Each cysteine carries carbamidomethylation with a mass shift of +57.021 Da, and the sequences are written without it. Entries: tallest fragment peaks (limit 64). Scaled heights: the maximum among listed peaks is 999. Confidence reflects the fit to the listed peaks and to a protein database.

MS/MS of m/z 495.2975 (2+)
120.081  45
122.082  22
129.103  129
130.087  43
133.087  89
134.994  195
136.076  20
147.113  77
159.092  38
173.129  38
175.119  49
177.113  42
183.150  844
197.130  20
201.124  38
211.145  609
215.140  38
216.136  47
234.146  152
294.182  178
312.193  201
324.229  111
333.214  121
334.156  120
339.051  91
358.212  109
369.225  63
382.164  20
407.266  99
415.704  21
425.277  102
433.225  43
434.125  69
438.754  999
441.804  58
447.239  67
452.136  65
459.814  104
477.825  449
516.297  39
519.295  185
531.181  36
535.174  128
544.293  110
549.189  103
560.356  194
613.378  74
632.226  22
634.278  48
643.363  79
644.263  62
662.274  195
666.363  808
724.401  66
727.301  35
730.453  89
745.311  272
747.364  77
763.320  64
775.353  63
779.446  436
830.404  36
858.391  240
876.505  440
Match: IPIFWVSK
Chance of being right: 0.99
Modifications: none | Chemical formula: C51H76N10O10 | Calculated mass: 988.5746 Da | Error: +5.9 ppm | Explained intensity: 59% | Bond coverage: 7 of 7 | Source protein: Serine/threonine-protein kinase PLK1 (PLK1, P53350) | Protein positions: 406-413 | Protein's organism: Homo sapiens | Observed mass: 988.580 Da | Residues whose order the peaks leave open: none
Annotated peaks: y(1) 147.113, y(2) 234.146, y(3) 333.214, y(4) 519.295, y(5) 666.363, y(6) 779.446, y(7) 876.505, y(7)++ 438.754, b(2) 211.145, b(3) 324.229, y(1)-H2O 129.103, y(1)-NH3 130.087, y(2)-H2O 216.136, a(2) 183.150, int FW 334.156, int PIF 358.212, int FWV 433.225, int IFW 447.239, int PIFW 544.293, int PIFWV 643.363, immonium F 120.081, immonium W 159.092

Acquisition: The sample under study is from Homo sapiens. The peptide ions were fragmented by HCD.